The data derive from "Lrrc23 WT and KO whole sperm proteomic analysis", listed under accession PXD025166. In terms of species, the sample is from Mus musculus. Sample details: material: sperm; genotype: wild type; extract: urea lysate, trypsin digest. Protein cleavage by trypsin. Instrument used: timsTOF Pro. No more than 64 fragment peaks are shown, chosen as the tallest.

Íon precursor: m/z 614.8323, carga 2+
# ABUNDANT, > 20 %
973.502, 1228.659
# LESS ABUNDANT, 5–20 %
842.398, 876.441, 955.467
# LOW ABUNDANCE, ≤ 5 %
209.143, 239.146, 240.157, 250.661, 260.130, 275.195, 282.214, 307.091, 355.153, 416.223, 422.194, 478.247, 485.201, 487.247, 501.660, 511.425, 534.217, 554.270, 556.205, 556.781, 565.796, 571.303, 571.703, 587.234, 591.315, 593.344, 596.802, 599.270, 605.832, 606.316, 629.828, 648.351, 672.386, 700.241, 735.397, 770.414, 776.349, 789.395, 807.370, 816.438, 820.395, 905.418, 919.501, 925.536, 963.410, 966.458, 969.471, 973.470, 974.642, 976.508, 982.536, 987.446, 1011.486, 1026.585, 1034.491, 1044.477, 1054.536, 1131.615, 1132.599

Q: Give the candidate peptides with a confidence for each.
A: VRPSGTEDIVR
Estimated confidence: 99%

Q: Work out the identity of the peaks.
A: 789.40 (y7), 876.44 (y8), 973.50 (y9), 487.25 (y9++), 842.40 (b8), 955.47 (b9), 478.25 (b9++), 1054.54 (b10), 556.78 (y10-NH3++), 239.15 (b2-NH3), 605.83 (precursor-H2O++), 606.32 (precursor-NH3++), 1228.66 (precursor)

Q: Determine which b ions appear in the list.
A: b8, b9 and b10.

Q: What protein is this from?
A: Phosphoacetylglucosamine mutase (Pgm3, Q9CYR6), residues 495 to 505.

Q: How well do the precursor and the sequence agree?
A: m/z (calc) = 614.8359; error = -5.8 ppm.

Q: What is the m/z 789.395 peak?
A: It is y7 at m/z 789.395: the last 7 residues (GTEDIVR), charge 1+.